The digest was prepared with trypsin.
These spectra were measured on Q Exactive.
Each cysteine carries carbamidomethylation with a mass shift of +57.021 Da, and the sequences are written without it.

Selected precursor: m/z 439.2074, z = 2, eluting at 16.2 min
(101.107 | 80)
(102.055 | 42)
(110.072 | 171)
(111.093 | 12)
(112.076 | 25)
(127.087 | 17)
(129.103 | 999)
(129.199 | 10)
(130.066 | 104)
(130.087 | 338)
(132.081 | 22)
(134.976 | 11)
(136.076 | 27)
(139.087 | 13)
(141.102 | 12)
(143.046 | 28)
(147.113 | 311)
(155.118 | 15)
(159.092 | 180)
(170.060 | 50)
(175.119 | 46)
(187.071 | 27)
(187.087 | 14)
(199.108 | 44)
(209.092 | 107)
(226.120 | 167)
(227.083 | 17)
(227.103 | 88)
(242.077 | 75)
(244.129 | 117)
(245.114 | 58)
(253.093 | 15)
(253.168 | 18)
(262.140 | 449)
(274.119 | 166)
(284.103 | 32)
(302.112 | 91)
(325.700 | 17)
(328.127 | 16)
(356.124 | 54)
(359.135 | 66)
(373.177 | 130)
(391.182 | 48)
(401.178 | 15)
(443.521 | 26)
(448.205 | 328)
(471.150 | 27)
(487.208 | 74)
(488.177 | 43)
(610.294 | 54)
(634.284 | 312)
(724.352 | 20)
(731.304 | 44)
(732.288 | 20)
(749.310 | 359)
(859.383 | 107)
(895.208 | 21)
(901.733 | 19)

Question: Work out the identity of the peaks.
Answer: 147.11: y1 +K, 262.14: y2 +D, 391.18: y3 +E, 448.21: y4 +G, 634.28: y5 +W, 749.31: y6 +D, 244.13: b2 +KD, 731.30: b6, 129.10: y1-H2O, 130.09: y1-NH3, 245.11: y2-NH3, 732.29: y6-NH3, 226.12: b2-H2O, 227.10: b2-NH3, 101.11: a1, 187.07: int. GE, 274.12: int. DW-CO, 302.11: int. DW, 359.14: int. DWG, 488.18: int. DWGE, 102.06: immonium E, 159.09: immonium W

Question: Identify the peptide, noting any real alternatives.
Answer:
- KDWGEDK (very high, 99%)

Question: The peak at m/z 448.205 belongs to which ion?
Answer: It is y4 at m/z 448.205: the last 4 residues (GEDK), charge 1+.